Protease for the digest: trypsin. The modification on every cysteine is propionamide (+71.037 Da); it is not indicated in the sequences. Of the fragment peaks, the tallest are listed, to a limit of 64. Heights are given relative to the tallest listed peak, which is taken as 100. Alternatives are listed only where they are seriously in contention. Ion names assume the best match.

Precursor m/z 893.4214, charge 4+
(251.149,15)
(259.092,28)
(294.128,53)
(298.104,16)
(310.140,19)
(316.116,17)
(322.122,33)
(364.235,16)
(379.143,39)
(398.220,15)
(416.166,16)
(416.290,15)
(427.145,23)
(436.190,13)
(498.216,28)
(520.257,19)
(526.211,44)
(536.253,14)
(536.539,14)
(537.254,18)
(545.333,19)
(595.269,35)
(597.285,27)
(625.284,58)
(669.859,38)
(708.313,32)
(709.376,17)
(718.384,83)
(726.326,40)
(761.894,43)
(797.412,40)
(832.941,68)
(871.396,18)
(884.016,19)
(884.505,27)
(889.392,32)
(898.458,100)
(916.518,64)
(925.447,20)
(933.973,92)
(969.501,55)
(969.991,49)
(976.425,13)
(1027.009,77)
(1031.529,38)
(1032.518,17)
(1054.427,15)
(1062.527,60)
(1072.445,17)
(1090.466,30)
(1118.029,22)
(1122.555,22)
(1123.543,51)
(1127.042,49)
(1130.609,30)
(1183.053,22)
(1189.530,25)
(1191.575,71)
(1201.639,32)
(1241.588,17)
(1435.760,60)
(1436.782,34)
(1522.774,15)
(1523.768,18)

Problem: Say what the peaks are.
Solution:
- int(EE), 259.092
- a2, 294.128
- int(EAD-18), 298.104
- int(EAD), 316.116
- b2, 322.122
- b3, 379.143
- y3, 416.290
- a4, 498.216
- b4, 526.211
- y4, 545.333
- a5, 597.285
- b5, 625.284
- y12(2+), 669.859
- b6-18, 708.313
- y13-18(2+), 709.376
- y13(2+), 718.384
- b6, 726.326
- y14(2+), 761.894
- y15(2+), 797.412
- y16(2+), 832.941
- b7-18, 871.396
- b7, 889.392
- y17(2+), 898.458
- y8, 916.518
- y18-17(2+), 925.447
- y18(2+), 933.973
- y19(2+), 969.501
- b8, 976.425
- y20(2+), 1027.009
- y9, 1031.529
- y21(2+), 1062.527
- b9-18, 1072.445
- b9, 1090.466
- y22-18(2+), 1118.029
- y22(2+), 1127.042
- y10, 1130.609
- y23-17(2+), 1183.053
- b10, 1189.530
- y23(2+), 1191.575
- y11, 1201.639
- y13, 1435.760
- y14, 1522.774
- y14 M+1, 1523.768

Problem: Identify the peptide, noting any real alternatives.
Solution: CFGFVTYSNVEEADAAMAASPHAVDGNTVELKR
Posterior probability: 99%

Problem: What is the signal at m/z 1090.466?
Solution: The peak at m/z 1090.466 belongs to b9, i.e. the first 9 residues (CFGFVTYSN), charge 1+.

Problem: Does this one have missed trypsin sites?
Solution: No cut occurred after K32, so the count is 1.